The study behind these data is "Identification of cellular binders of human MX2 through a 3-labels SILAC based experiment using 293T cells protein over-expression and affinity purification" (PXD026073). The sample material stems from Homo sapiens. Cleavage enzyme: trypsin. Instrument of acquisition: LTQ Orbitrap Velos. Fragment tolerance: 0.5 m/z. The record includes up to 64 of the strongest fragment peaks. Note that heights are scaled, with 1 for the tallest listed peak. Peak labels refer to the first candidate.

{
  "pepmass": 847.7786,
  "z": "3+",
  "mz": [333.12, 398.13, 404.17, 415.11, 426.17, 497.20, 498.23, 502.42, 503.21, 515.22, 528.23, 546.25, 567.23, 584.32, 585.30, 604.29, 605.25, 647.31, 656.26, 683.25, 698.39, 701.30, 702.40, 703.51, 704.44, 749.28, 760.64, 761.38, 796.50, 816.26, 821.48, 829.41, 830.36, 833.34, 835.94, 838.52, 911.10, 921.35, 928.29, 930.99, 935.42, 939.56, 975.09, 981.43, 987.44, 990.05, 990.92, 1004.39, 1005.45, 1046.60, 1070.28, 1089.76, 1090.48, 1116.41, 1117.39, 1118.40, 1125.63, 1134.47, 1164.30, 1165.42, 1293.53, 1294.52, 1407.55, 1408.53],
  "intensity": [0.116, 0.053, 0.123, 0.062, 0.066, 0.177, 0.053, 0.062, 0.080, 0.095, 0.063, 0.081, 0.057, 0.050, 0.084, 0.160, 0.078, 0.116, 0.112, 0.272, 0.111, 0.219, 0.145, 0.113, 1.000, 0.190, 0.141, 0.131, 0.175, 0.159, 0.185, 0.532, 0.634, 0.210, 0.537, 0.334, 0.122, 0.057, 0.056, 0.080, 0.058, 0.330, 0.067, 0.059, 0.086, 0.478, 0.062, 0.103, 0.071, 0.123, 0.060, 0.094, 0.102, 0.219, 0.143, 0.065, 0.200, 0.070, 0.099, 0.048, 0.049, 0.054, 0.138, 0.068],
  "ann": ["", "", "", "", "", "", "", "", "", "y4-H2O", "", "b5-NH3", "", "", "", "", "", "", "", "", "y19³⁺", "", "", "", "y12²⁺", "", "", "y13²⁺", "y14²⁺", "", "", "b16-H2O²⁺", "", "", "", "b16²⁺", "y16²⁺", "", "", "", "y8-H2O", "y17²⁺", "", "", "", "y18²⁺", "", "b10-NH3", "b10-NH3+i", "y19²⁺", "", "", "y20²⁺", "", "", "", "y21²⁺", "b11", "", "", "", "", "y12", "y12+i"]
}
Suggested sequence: QYASLTGTQALPPLFSLGYHQSR(+6.02) (confidence 0.90)
Modified residues: a heavy SILAC label on R23
Formula: C109[13C]6H175N31O34
Theoretical neutral mass: 2540.3119 Da
Precursor mass error: +0.8 ppm
Cleavages seen: 10 of 22
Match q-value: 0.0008
From protein: Neutral alpha-glucosidase AB (GANAB, Q14697)
Location: 378-400